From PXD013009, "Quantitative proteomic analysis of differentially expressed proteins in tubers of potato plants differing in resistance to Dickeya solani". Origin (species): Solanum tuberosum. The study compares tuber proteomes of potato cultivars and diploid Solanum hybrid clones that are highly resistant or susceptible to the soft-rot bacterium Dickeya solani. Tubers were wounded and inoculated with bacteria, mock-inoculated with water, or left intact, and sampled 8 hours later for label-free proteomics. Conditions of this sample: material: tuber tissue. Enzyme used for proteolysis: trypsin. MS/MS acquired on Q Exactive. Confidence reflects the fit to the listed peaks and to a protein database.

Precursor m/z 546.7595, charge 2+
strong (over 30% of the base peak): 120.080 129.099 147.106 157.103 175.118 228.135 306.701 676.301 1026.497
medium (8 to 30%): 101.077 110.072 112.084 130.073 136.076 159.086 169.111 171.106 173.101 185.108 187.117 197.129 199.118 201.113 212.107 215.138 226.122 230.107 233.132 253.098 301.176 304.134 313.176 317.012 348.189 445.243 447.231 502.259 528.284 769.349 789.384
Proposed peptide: GVM[Oxidation]INDGQSR (probable, 90%)
Molecular formula: C42H73N15O17S
Mass error: +1.4 ppm
Share of listed intensity explained: 15%
Neutral mass: 1091.504 Da
Residues whose order the peaks leave open: G1-M3, N5-D6, G7-S9
Fragment ions:
175.118  y1
304.134  b3
447.231  y4
676.301  y6
789.384  y7